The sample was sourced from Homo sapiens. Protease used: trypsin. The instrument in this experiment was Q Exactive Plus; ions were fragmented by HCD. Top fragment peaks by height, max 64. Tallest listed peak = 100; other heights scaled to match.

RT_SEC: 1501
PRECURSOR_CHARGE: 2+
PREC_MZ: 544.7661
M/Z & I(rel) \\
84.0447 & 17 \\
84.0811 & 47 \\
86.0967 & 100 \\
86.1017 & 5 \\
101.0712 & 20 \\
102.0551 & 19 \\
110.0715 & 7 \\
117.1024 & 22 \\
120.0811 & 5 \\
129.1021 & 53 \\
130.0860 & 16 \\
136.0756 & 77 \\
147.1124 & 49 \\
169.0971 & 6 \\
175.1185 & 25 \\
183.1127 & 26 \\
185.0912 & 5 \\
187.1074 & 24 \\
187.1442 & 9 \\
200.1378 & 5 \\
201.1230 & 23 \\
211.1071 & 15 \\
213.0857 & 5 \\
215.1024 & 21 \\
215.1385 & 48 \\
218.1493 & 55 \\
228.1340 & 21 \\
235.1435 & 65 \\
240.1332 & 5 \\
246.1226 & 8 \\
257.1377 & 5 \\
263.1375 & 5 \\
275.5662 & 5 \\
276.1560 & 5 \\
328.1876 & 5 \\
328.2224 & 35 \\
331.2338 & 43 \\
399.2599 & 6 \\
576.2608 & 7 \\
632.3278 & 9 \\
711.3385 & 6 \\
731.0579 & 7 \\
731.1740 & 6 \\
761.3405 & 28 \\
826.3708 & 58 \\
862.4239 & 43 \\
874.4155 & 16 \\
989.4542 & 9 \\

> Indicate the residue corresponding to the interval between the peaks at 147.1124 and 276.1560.
Observed difference: 129.0436. Matching residue: glutamate (E). Residue mass: 129.0426.

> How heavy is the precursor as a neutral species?
It is 1087.518 Da, since (m/z − 1.00728) × 2 gives that value.

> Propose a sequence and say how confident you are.
VDLGQNGEEK
Confidence: 0.99

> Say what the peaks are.
Imm-L/I 86.0967
y1-18 129.1021
y1 147.1124
Imm-K-17 84.0811
y7 761.3405
a2 187.1074
b2 215.1024
Imm-Q 101.0712
Imm-E 102.0551
Imm-E-18 84.0447
y8 874.4155
y1-17 130.0860
y9 989.4542
y5 576.2608
y2 276.1560
b3 328.1876

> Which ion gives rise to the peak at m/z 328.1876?
The ion b3 accounts for m/z 328.1876: the first 3 residues (VDL), charge 1+.